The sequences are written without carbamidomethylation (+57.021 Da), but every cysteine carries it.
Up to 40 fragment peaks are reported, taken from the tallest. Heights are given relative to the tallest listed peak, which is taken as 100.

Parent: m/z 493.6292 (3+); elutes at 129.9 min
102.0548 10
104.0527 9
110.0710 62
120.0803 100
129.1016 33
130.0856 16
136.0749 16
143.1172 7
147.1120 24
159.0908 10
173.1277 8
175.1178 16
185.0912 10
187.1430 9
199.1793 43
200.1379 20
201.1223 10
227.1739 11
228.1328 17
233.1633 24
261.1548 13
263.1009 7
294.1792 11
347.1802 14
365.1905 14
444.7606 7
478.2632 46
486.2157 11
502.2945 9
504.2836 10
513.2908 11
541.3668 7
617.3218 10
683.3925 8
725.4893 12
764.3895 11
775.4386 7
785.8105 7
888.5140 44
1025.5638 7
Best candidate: LLNIHPSLLPSFK
Estimated probability: 99%
Molecular formula: C71H115N17O17 | Error: +0.1 ppm | Bond coverage: 8 of 12 | Measured neutral mass: 1477.866 Da | Stretches of unproven order: N3-I4, H5-S7, P10-S11
Labelled peaks:
immonium H 110.0710
immonium F 120.0803
y1-H2O+ 129.1016
y1-NH3+ 130.0856
y1+ 147.1120
internal-SL-CO 173.1277
internal-PS 185.0912
a2+ 199.1793
internal-LN-CO 200.1379
internal-SL 201.1223
b2+ 227.1739
internal-LN 228.1328
y2+ 294.1792
internal-NIH 365.1905
b8++ 444.7606
y4+ 478.2632
y9-H2O++ 504.2836
y9++ 513.2908
y12++ 683.3925
b7+ 775.4386
b8+ 888.5140
y9+ 1025.5638

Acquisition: Sample from Sparus aurata. Sample details: material: skin mucus; treatment: repeated net-handling. Enzyme: trypsin. The instrument used was Q Exactive.